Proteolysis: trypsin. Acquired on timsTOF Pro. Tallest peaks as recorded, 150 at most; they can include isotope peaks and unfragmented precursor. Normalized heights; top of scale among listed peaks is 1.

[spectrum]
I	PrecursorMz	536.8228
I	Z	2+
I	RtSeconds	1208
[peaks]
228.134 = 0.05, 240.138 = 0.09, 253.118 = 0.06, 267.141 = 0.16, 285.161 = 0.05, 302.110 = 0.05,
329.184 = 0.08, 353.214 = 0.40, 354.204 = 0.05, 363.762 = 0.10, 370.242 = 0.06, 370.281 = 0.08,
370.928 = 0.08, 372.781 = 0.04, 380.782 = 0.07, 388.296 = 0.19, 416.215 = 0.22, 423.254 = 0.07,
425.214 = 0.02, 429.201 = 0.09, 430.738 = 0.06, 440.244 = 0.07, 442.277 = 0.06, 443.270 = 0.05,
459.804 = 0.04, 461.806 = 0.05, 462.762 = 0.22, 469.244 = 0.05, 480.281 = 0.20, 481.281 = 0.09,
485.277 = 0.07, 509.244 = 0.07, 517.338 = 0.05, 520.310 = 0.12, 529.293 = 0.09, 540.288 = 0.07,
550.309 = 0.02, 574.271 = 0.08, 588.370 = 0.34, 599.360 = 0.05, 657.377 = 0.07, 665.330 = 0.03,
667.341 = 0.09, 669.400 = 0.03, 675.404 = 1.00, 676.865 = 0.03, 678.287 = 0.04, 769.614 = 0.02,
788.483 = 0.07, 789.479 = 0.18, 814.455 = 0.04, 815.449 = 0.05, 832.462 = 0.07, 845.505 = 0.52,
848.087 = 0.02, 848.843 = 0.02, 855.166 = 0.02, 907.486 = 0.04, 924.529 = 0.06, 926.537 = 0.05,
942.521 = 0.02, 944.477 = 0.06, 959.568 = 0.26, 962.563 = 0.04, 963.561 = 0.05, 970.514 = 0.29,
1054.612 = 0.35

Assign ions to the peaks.
388.296 y3 +KLK
517.338 y4 +E
588.370 y5 +A
675.404 y6 +S
788.483 y7 +L
845.505 y8 +G
423.254 y8^2+
959.568 y9 +N
480.281 y9^2+
228.134 b2 +LN
285.161 b3 +G
485.277 b5 +LS
926.537 b9
370.281 y3-18
942.521 y9-17
267.141 b3-18
667.341 b7-18
329.184 AEK internal
416.215 SAEK internal

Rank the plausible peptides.
LNGLSAEKLK [99%]